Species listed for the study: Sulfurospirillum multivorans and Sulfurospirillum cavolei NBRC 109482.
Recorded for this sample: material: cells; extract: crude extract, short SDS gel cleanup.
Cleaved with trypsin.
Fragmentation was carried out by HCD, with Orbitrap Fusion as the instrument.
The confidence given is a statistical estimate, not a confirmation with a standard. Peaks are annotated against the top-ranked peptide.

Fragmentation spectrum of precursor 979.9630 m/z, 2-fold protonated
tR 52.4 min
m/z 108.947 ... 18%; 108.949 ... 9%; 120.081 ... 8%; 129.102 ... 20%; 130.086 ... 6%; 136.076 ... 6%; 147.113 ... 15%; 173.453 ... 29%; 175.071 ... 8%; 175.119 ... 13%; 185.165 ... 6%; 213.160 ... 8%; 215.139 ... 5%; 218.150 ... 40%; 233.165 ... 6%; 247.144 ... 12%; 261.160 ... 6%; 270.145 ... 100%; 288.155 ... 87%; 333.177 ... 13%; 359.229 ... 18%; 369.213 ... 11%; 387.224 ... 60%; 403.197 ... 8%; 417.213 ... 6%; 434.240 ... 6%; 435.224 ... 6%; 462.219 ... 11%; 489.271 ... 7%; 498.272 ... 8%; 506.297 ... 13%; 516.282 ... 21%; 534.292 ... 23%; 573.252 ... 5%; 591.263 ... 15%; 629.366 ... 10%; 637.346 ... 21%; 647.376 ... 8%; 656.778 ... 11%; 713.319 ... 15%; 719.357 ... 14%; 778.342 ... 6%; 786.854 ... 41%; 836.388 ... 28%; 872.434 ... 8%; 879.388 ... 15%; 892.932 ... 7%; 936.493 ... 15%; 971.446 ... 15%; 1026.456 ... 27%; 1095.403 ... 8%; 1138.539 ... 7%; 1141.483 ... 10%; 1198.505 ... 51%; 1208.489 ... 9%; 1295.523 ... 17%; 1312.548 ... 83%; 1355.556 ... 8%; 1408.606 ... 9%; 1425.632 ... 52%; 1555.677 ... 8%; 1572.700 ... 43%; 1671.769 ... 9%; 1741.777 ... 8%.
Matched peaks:
147.11 y1+ +K
218.15 y2+ +A
333.18 y3+ +D
462.22 y4+ +E
591.26 y5+ +E
719.36 y6+ +K
879.39 y7+ +C(+57.02)
1026.46 y8+ +F
1141.48 y9+ +D
1198.51 y10+ +G
1312.55 y11+ +N
656.78 y11++
1425.63 y12+ +L
713.32 y12++
1572.70 y13+ +F
786.85 y13++
1671.77 y14+ +V
836.39 y14++
892.93 y15++ +I
175.07 b2+ +SS
288.16 b3+ +I
387.22 b4+ +V
534.29 b5+ +F
647.38 b6+ +L
1741.78 b15+
129.10 y1-H2O+
130.09 y1-NH3+
573.25 y5-H2O+
1295.52 y11-NH3+
1408.61 y12-NH3+
1555.68 y13-NH3+
778.34 y13-NH3++
270.15 b3-H2O+
369.21 b4-H2O+
516.28 b5-H2O+
629.37 b6-H2O+
359.23 a4+
506.30 a5+
971.45 precursor-NH3++
185.17 IV-CO internal
213.16 IV internal
233.17 FL-CO internal
247.14 VF internal
261.16 FL internal
120.08 immonium F
Interpretation: SSIVFLNGDFC(+57.02)KEEDAK
Estimated confidence: very strong
Close rivals: none found
Modifications: carbamidomethylation on C11
Molecular formula: C85H131N21O30S
Calculated monoisotopic mass: 1957.9091 Da
Precursor error: +1.2 ppm
Share of listed intensity explained: 84%
Backbone bonds with an ion: 15 of 16
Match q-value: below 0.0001
Organism: Sulfurospirillum multivorans